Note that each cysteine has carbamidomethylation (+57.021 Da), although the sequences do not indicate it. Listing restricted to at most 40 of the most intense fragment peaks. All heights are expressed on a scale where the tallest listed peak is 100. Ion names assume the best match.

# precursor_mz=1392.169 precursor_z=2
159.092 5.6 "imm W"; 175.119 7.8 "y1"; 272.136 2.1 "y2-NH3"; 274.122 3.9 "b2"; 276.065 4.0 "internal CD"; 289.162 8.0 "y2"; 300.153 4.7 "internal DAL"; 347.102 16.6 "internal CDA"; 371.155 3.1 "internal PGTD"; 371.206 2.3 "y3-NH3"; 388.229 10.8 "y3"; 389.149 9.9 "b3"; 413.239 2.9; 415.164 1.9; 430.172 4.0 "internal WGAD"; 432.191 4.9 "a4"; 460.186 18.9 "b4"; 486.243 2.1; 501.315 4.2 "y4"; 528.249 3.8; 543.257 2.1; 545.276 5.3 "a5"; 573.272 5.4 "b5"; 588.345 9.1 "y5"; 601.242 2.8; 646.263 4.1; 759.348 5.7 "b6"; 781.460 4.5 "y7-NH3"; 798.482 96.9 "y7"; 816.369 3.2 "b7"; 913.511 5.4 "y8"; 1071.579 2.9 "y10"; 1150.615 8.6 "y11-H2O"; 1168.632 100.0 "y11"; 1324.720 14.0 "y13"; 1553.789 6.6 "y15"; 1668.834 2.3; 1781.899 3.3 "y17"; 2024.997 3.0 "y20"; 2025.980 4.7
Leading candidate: LCDALWGADLDNDGVPGTDPLSIVNR - high
Monoisotopic mass: 2782.3232 Da
Share of listed intensity explained: 93%
Backbone bonds with an ion: 18 of 25
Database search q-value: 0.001
Protein: Nuclear pore complex protein Nup98-Nup96 (LOC118280944, A0A9R0F2A6)
Residues: 1325-1350
Protein's organism: Spodoptera frugiperda
Precursor neutral mass: 2782.323 Da

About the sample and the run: The study covers Spodoptera frugiperda and Trichoplusia ni. Sample conditions: strain: Sf21; material: cells; extract: tryptic peptides, high pH reversed-phase prefractionated; method: MaxQuant Andromeda peak list, HCD FTMS. Cleaved with trypsin. The peak lists were processed by MaxQuant, which moves fragments of known charge to their 1+ m/z.